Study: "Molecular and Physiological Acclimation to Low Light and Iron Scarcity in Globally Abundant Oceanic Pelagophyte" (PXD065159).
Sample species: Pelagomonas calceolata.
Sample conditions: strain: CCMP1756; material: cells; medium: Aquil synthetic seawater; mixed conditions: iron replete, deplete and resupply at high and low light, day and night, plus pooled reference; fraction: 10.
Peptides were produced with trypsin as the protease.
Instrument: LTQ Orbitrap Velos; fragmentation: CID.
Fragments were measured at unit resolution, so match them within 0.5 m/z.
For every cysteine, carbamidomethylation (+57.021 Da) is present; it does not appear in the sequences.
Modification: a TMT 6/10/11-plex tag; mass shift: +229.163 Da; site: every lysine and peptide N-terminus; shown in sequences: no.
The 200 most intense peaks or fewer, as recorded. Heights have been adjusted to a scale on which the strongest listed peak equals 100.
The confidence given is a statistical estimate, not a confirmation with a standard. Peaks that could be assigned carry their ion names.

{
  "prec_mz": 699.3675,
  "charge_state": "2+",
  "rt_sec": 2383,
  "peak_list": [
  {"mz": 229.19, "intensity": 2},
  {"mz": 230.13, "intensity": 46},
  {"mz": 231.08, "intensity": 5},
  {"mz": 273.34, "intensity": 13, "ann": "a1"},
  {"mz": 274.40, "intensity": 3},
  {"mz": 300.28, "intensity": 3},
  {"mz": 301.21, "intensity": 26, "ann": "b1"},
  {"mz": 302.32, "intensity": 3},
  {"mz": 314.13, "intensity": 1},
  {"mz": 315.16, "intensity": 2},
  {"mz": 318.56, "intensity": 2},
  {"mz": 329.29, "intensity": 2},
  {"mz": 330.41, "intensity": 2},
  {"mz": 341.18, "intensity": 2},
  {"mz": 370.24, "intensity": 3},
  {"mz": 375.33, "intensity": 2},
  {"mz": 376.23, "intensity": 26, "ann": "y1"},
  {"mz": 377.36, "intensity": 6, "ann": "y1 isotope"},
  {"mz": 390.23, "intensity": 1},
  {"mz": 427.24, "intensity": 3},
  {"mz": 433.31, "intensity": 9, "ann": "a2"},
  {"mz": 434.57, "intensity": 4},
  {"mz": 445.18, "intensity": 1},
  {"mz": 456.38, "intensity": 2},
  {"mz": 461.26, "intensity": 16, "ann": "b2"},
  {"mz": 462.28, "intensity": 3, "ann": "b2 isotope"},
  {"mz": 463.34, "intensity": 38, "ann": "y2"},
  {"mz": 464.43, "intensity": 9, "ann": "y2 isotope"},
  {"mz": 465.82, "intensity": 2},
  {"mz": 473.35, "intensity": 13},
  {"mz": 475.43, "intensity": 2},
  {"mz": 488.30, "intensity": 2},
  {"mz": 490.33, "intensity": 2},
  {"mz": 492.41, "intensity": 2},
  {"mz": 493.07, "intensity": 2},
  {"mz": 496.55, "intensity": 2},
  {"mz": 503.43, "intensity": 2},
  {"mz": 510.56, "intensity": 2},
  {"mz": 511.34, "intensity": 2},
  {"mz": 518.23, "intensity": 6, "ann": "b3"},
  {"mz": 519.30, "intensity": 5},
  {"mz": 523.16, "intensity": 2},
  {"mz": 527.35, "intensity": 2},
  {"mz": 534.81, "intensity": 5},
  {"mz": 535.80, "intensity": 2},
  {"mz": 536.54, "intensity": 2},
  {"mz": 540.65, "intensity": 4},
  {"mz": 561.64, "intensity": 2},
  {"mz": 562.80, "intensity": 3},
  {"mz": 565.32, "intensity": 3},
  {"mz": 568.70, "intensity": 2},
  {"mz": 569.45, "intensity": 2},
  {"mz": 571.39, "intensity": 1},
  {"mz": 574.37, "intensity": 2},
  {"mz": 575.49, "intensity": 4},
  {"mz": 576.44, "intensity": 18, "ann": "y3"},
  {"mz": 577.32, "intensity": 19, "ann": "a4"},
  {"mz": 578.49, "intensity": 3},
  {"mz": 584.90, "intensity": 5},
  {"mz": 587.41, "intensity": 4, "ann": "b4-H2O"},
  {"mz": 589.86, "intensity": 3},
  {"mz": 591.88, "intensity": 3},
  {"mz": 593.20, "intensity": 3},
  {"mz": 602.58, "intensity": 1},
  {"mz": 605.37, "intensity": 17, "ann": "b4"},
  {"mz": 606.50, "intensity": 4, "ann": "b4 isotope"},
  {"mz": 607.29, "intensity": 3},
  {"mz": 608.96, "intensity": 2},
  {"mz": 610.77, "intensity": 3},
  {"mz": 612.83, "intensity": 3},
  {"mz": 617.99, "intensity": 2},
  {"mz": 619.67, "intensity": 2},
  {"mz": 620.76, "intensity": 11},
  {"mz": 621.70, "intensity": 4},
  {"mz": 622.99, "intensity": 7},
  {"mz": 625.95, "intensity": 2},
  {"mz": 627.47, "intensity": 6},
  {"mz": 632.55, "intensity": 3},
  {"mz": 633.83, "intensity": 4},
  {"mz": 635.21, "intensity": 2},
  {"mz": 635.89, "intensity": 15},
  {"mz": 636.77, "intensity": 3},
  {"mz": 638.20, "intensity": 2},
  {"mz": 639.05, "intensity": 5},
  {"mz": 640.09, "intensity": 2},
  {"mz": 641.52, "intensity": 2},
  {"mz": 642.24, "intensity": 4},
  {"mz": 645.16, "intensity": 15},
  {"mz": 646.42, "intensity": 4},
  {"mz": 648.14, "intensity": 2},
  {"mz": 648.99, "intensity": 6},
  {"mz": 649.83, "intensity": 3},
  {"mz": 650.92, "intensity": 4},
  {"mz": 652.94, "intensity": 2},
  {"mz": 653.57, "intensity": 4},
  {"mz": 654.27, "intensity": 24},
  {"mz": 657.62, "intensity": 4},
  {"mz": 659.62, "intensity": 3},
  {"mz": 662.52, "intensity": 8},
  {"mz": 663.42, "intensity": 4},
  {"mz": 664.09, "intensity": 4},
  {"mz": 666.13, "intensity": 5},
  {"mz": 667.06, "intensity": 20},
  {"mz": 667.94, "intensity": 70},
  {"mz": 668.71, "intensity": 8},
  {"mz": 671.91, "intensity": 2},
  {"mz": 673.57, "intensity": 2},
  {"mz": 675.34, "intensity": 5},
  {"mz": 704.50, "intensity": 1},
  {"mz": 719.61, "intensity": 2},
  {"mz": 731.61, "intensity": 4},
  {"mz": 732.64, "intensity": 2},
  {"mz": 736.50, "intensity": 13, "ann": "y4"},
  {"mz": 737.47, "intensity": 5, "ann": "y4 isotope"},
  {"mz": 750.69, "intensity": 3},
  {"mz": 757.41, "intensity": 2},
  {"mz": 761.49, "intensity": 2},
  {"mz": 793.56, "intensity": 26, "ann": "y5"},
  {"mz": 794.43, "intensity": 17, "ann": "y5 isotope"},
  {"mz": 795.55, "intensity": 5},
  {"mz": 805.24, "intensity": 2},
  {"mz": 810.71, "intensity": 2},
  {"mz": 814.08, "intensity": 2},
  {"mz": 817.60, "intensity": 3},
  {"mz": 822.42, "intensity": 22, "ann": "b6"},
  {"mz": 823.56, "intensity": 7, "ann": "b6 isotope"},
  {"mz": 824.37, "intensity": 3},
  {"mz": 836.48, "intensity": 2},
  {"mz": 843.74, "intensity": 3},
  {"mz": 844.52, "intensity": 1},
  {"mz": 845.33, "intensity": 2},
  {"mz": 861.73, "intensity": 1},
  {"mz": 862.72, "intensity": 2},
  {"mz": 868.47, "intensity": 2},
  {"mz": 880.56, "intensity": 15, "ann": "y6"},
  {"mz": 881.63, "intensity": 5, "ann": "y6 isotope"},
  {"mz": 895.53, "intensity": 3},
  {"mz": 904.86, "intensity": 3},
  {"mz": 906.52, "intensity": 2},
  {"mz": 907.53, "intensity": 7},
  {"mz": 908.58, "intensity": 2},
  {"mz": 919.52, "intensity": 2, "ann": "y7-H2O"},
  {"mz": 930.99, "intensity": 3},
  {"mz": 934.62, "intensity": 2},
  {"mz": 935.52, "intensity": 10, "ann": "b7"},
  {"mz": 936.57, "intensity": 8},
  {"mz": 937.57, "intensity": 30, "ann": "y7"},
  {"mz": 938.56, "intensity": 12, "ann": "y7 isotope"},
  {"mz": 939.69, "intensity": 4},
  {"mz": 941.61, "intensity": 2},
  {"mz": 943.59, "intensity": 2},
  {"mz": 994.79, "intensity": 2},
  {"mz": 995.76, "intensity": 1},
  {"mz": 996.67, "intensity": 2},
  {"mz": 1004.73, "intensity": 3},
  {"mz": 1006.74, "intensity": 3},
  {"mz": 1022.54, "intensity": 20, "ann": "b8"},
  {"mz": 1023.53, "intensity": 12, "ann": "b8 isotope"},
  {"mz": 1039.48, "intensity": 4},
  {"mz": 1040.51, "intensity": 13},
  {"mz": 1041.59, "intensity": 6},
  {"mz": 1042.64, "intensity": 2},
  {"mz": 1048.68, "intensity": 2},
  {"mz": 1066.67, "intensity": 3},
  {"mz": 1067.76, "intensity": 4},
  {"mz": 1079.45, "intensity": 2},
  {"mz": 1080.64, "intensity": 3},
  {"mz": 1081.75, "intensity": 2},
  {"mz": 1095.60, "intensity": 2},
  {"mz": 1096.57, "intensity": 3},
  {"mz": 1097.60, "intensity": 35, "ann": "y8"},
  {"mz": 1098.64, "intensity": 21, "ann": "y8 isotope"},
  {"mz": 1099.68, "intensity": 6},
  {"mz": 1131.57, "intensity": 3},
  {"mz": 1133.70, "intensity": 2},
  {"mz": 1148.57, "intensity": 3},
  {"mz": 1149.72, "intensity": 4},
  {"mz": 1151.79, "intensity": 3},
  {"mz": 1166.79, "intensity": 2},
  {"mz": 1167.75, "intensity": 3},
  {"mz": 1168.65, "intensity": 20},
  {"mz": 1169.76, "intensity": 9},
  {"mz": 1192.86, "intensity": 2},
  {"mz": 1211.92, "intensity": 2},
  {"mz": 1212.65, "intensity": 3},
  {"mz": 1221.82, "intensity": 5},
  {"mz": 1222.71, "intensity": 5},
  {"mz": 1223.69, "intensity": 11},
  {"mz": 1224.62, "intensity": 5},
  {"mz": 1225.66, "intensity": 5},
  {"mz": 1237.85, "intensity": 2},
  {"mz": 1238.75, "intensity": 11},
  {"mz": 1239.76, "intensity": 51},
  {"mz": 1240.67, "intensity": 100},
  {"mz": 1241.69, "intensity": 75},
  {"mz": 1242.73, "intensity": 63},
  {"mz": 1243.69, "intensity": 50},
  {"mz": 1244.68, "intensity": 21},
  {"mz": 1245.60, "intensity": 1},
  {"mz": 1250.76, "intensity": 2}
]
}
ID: ACGSGCLSK (prob. 99%)
Mods: only the fixed ones
Formula: C51[13C]8H102N14[15N]2O18S2
Calculated monoisotopic mass: 1396.7209 Da
Bond coverage: 8 of 8
Source protein: EF-hand domain-containing protein (PCAL00307_LOCUS985, A0A7S4E2A0)
Protein positions: 375-383
Organism: Pelagomonas calceolata
Stretches of unproven order: none